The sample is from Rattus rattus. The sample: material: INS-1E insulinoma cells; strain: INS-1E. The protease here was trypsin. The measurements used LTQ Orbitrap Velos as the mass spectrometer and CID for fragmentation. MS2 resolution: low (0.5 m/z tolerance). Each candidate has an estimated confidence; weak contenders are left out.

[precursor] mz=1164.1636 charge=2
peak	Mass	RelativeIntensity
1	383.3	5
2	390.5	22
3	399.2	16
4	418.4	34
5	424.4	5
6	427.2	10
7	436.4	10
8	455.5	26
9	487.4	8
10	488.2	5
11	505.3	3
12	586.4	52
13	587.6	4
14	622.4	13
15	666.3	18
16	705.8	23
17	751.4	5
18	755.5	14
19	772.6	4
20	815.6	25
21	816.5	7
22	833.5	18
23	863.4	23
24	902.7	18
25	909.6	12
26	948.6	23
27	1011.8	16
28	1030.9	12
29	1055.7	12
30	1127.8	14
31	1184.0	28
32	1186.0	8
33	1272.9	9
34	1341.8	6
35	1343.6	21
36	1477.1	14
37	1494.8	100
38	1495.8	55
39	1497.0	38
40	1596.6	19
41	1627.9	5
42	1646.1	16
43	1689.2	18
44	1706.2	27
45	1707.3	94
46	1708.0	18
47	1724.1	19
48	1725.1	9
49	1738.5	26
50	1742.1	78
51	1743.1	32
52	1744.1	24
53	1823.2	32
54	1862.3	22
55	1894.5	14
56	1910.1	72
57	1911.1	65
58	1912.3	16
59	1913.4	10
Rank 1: (itraq8)-ISVQTPVDQLLQDGLQLR
Confidence in the match: 90%
Mods: an iTRAQ 8-plex tag on the N-terminus; Molecular formula: C95[13C]7H175N28[15N]O32; Calculated mass: 2326.3163 Da; Explained intensity: 56%; Cleavages seen: 7 of 17; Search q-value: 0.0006; Measured neutral mass: 2326.313 Da
Peak assignments: 390.5 = a1; 399.2 = y3-NH3; 418.4 = b1; 487.4 = b2-H2O; 505.3 = b2; 586.4 = y5; 815.6 = b5-H2O; 833.5 = b5; 902.7 = a6; 1011.8 = b7-H2O; 1055.7 = y9; 1127.8 = b8-NH3; 1184.0 = y10; 1272.9 = b9; 1494.8 = y13; 1495.8 = y13 iso1; 1706.2 = y15-H2O; 1724.1 = y15; 1742.1 = b13; 1743.1 = b13 iso1; 1823.2 = y16; 1910.1 = y17; 1911.1 = y17 iso1